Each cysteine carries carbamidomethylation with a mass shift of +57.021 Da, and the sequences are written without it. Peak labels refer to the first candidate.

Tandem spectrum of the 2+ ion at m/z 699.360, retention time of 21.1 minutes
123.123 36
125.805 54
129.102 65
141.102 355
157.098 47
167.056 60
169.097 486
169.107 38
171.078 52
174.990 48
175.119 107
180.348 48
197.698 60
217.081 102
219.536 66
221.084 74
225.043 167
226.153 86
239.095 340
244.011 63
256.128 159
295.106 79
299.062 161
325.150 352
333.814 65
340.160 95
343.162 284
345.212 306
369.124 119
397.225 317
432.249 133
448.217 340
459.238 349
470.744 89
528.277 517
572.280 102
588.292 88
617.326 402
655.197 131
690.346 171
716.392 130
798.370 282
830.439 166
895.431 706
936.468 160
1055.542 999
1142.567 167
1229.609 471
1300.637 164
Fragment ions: [(129.102, "y1-H2O"), (141.102, "a2"), (169.097, "b2"), (256.128, "b3"), (325.150, "b4-H2O"), (340.160, "int(PQN)"), (343.162, "b4"), (345.212, "y3"), (432.249, "y4"), (470.744, "y9-H2O(2+)"), (528.277, "y10(2+)"), (617.326, "y6"), (690.346, "precursor-H2O(2+)"), (716.392, "y7"), (830.439, "y8"), (1055.542, "y10"), (1142.567, "y11"), (1229.609, "y12"), (1300.637, "y13")]
First choice: PASSPQNVANSPTK
Certainty: near certain, 99%
Could also be: none
Monoisotopic mass: 1396.6947 Da | Bond coverage: 9 of 13 | From protein: Thioredoxin domain-containing protein 11 (TXNDC11, Q6PKC3) | Taxon: Homo sapiens | Measured neutral mass: 1396.705 Da | Order taken from the database: P5-Q6, A9-N10, P12-K14

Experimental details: Organism of origin: Homo sapiens. Precursors were fragmented using HCD.